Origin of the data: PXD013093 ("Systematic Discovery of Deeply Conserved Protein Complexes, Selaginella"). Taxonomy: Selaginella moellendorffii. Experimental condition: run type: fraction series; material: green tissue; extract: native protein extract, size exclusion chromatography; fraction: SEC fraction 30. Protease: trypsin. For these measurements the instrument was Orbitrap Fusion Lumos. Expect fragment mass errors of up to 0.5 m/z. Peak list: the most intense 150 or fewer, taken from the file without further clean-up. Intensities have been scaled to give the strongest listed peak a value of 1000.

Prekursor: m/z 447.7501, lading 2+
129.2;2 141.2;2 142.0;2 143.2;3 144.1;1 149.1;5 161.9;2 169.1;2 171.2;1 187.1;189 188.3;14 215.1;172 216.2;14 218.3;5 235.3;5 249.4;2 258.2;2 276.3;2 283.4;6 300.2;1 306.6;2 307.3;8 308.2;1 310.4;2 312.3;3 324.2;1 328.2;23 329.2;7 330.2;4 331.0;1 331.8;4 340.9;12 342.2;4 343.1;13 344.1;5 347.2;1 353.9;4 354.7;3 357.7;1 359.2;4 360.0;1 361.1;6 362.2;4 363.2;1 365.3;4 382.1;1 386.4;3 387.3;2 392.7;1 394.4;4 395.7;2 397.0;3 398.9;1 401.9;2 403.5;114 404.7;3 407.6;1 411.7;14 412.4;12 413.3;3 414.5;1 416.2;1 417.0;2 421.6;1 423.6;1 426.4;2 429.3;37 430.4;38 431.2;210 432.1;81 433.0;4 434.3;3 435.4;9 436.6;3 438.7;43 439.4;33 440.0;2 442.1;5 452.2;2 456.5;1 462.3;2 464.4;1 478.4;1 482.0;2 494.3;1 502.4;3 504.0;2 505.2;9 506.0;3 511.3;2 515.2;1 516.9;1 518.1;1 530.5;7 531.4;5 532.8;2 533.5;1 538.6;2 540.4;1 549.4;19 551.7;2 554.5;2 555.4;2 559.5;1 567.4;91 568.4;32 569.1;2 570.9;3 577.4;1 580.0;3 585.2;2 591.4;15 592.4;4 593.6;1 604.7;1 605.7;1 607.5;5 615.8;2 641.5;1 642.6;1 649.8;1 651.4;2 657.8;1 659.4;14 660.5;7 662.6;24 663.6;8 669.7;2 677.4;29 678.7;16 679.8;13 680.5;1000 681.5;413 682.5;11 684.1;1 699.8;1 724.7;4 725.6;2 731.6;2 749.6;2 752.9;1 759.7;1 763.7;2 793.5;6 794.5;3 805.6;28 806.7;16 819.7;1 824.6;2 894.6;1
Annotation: 567.4 y_5, 680.5 y_6, 215.1 b_2, 328.2 b_3, 677.4 b_6, 805.6 b_7, 403.5 b_7 2+, 662.6 y_6-H2O, 187.1 a_2, 438.7 prec-H2O 2+, 568.4 y_5 13C, 663.6 y_6-H2O 13C, 681.5 y_6 13C, 806.7 b_7 13C
Matches:
- TILDSFKA, probability 0.98
Chemical formula: C41H67N9O13
Share of listed intensity explained: 72%
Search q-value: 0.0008
Residues whose order the peaks leave open: T1-I2, D4-F6